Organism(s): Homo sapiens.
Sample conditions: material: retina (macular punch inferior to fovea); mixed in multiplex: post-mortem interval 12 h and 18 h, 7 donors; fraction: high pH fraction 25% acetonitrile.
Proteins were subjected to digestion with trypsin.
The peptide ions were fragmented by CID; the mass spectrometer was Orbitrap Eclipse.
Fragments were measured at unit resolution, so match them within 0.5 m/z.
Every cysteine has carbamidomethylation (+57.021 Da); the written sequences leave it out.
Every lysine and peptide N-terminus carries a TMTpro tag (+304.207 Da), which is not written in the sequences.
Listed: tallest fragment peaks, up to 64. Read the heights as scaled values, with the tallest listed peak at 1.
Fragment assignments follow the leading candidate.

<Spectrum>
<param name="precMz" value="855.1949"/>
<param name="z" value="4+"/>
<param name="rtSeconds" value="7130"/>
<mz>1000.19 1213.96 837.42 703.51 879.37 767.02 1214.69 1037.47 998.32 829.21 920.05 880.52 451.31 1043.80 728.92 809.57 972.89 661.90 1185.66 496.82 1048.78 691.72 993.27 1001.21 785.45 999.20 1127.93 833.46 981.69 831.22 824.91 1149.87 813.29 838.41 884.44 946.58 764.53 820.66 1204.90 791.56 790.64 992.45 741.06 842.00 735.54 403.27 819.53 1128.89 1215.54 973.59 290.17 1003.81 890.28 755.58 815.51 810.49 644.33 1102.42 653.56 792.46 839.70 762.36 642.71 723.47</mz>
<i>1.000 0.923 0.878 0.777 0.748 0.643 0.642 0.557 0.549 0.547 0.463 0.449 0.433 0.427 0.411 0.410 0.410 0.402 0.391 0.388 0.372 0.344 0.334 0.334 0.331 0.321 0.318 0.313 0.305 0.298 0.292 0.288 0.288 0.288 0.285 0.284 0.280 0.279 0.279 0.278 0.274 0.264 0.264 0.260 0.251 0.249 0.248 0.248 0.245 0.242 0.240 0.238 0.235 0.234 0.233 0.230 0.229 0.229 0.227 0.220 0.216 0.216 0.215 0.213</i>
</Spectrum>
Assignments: 290.17 y2 +DR, 403.27 y3 +L, 644.33 y5 +QL, 973.59 y8 +EAE, 728.92 y13(2+), 764.53 y14(2+) +A, 920.05 y17(2+) +VVL, 998.32 y19(2+) +GV, 1048.78 y20(2+) +T, 1127.93 y22(2+) +GT, 1213.96 y24(2+) +GD, 879.37 b5, 992.45 b6 +I, 981.69 b17(2+), 1149.87 b21-H2O(2+), 1102.42 y9 or b20(2+), 880.52 b5 iso1
Possible sequences:
* SQDDEIGDGTTGVVVLAGALLEEAEQLLDR (99%)
Calculated monoisotopic mass: 3416.7483 Da; Intensity explained: 28%; Bonds covered: 12 of 29; Observed mass: 3416.750 Da; Order taken from the database: S1-E5, G7-D8, G9-T10, G12-V13, V14-L16, G18-E22, E23-E25, Q26-L27, D29-R30